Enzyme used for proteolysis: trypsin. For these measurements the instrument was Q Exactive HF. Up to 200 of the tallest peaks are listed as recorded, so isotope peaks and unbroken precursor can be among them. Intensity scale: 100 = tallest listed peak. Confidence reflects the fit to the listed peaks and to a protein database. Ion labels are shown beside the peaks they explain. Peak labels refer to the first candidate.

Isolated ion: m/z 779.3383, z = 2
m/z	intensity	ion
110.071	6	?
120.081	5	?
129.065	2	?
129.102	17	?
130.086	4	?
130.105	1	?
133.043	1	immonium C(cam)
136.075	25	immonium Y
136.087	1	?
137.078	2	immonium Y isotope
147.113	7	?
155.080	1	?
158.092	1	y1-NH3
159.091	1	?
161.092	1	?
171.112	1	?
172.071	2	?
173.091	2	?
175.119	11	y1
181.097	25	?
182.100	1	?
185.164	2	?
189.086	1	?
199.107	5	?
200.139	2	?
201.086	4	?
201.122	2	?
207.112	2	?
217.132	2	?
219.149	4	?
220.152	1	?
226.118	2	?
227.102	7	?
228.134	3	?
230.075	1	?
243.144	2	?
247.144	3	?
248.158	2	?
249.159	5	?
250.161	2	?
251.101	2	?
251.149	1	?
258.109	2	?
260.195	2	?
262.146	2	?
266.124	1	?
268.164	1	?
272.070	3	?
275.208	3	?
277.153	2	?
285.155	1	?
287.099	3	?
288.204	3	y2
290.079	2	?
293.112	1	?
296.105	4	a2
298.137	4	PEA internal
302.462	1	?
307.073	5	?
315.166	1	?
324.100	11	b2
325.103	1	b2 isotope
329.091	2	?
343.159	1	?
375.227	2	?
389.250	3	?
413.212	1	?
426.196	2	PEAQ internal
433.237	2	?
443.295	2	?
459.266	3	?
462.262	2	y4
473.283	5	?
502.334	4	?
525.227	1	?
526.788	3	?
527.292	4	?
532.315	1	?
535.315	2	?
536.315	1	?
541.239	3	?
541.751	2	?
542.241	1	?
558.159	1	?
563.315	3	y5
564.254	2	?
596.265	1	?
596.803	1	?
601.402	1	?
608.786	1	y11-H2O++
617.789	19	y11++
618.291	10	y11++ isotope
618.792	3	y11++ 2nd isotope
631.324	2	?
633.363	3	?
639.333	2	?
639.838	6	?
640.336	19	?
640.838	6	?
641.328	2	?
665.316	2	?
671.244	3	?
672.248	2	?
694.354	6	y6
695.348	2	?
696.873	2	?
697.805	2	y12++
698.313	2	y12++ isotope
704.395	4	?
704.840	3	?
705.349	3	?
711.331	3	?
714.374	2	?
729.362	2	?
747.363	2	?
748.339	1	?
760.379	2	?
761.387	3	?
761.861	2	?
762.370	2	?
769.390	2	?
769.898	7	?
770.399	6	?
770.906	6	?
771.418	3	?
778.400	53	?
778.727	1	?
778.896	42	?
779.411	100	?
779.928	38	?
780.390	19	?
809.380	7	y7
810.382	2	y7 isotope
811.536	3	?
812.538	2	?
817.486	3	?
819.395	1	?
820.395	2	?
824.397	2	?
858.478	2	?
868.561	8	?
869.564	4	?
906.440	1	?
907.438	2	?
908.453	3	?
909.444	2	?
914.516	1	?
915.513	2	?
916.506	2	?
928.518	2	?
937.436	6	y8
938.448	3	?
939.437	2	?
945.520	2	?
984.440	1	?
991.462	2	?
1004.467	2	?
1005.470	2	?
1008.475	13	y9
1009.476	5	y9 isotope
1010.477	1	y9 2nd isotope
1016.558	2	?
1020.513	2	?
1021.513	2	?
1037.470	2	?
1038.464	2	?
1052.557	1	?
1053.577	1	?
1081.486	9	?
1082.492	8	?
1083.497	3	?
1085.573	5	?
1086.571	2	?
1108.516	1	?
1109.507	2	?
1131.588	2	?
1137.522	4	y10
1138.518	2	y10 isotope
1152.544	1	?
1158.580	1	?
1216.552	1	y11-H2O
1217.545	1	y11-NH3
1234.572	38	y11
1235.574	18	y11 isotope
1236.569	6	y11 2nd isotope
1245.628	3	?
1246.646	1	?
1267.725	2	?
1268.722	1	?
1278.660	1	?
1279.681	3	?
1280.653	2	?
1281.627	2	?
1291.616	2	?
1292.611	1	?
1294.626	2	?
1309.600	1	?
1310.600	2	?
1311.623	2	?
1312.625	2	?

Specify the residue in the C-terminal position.
R, arginine.

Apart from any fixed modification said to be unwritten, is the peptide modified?
Yes; carbamidomethylation on C2.

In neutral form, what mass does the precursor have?
It comes to 1556.662 Da, via (m/z − 1.00728) × 2.

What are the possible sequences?
YC[Carbamidomethyl]PEAQDMTSSIR 99%

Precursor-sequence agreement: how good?
The computed m/z is 779.3372; the error is therefore +1.4 ppm.

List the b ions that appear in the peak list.
b2.